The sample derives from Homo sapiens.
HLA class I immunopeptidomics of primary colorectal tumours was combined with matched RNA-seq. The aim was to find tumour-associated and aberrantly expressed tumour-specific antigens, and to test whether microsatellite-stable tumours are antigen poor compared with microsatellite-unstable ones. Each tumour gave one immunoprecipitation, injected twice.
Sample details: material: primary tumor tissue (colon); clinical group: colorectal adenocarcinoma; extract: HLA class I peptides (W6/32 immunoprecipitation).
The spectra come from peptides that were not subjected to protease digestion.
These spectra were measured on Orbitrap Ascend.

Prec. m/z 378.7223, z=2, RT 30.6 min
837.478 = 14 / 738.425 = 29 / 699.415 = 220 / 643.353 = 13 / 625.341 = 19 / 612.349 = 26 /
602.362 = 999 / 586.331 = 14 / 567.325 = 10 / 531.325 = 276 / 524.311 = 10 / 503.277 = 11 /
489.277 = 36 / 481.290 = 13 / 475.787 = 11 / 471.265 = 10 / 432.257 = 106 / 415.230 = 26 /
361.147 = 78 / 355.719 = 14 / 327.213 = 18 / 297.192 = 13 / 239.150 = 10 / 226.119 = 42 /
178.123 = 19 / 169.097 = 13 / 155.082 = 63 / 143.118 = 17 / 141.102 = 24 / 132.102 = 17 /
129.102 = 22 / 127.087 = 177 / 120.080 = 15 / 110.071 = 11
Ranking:
1. GPAVRSGL (confidence 0.98)
Modifications: none
Matched intensity: 84%
Bonds covered: 6 of 7
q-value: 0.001
Source protein: Ribosomal protein S6 kinase alpha-4 (RPS6KA4, O75676)
Protein positions: 695-702
Measured neutral mass: 755.430 Da
Explained peaks: a2+ (127.087), y1+ (132.102), internal PA-CO (141.102), b2+ (155.082), internal PA (169.097), b3+ (226.119), internal AVR (327.213), y4-NH3+ (415.230), y4+ (432.257), b5+ (481.290), y5+ (531.325), y6+ (602.362), b7+ (625.341), y7+ (699.415)